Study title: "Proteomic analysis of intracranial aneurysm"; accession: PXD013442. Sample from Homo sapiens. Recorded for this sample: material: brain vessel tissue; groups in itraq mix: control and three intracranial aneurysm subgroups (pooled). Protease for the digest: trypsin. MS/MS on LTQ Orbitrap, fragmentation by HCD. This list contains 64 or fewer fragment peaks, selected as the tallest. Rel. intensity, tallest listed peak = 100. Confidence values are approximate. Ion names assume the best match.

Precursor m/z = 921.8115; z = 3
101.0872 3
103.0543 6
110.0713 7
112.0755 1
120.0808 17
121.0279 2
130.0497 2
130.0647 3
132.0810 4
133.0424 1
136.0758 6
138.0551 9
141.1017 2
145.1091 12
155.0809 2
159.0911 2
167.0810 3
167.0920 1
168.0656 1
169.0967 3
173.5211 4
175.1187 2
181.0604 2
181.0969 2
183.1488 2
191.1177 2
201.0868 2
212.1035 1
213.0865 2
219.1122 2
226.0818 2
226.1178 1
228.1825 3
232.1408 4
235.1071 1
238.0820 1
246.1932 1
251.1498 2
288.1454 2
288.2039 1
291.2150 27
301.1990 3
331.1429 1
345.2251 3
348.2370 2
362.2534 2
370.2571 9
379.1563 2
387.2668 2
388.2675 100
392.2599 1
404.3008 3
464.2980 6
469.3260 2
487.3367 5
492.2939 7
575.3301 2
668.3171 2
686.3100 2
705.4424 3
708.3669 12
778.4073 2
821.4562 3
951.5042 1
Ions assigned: 110.0713 = Imm-H, 120.0808 = Imm-F, 133.0424 = Imm-C(cam), 145.1091 = whole tag, 191.1177 = AF-CO internal, 201.0868 = EA internal, 219.1122 = AF internal, 232.1408 = b1, 251.1498 = LH internal, 291.2150 = y1, 331.1429 = C(cam)VA internal, 345.2251 = b2, 370.2571 = y2-H2O, 388.2675 = y2, 464.2980 = a3, 469.3260 = y3-H2O, 487.3367 = y3, 492.2939 = b3, 575.3301 = b4-H2O, 705.4424 = y5, 708.3669 = b5, 821.4562 = b6
Possible sequences:
#1 (itraq4)-SLFTDLEAENDVLHC(cam)VAFAVPK(itraq4), probability 90%
Modifications: an iTRAQ 4-plex tag on the N-terminus, carbamidomethylation on C15 and an iTRAQ 4-plex tag on K22
Elemental formula: C119[13C]6H195N29[15N]2O37S
Error: -2.4 ppm
Share of listed intensity explained: 69%
Cleavages seen: 9 of 21
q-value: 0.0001
Precursor neutral mass: 2762.413 Da
Residues whose order the peaks leave open: T4-D5, E7-A17, F18-A19